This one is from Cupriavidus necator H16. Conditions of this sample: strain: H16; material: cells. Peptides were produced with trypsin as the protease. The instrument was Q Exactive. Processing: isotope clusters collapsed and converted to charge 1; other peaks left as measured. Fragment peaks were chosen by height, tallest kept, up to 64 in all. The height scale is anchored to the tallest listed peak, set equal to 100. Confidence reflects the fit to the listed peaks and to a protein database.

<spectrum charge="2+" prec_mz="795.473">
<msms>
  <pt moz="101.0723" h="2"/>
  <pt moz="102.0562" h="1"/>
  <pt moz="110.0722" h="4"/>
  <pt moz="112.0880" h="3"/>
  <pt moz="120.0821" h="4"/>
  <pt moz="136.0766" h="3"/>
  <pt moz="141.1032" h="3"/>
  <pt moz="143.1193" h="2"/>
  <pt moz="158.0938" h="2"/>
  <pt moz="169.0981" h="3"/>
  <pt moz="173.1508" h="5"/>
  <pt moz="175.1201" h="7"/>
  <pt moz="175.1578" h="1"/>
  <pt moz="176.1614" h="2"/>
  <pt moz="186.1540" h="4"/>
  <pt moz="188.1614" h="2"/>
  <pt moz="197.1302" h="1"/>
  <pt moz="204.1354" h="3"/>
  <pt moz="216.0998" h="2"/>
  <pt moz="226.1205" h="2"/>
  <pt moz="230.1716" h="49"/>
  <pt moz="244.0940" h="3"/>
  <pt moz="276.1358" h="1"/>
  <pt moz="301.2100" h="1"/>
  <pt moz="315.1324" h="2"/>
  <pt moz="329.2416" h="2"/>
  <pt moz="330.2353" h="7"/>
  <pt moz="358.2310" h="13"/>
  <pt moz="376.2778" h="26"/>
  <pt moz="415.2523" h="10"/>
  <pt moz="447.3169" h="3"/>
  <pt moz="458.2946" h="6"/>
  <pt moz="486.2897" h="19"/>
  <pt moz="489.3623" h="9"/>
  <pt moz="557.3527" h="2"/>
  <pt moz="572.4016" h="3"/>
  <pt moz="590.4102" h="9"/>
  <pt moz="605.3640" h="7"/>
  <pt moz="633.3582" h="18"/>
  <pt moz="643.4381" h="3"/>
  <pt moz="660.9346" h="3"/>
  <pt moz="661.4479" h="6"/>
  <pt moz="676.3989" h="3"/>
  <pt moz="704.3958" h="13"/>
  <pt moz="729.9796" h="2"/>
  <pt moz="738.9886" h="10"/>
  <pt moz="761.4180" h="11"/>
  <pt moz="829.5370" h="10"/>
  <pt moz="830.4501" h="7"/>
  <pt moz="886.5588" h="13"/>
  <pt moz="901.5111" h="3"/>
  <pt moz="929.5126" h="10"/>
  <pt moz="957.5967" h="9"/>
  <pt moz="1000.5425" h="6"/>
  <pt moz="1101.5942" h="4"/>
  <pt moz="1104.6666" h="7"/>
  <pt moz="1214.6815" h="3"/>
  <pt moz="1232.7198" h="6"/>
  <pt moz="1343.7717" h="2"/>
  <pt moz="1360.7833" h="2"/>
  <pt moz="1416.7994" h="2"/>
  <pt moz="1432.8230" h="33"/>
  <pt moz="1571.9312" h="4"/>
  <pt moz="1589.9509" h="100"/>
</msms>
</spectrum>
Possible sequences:
#1 (+229.16)-QGAFAGPAATLK(+229.16) 99%
Modifications: a TMT 6/10/11-plex tag on the N-terminus and a TMT 6/10/11-plex tag on K12 | Share of listed intensity explained: 77% | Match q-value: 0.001 | Source protein: Putative 4-hydroxy-4-methyl-2-oxoglutarate aldolase (H16_A2230, Q0K9J4) | Protein positions: 34-45
Annotation: 376.2778 (y1); 489.3623 (y2); 590.4102 (y3); 661.4479 (y4); 829.5370 (y6); 886.5588 (y7); 957.5967 (y8); 1104.6666 (y9); 1232.7198 (y11); 358.2310 (b1); 415.2523 (b2); 486.2897 (b3); 633.3582 (b4); 704.3958 (b5); 761.4180 (b6); 929.5126 (b8); 1000.5425 (b9); 1101.5942 (b10); 1214.6815 (b11); 572.4016 (y3-18); 643.4381 (y4-18); 330.2353 (a1); 458.2946 (a3); 605.3640 (a4); 676.3989 (a5); 901.5111 (a8); 1589.9509 (precursor); 141.1032 (internal PA-28); 169.0981 (internal PA); 226.1205 (internal AGP); 276.1358 (internal GAF); 101.0723 (imm(Q)); 120.0821 (imm(F)); 230.1716 (cleaved tag)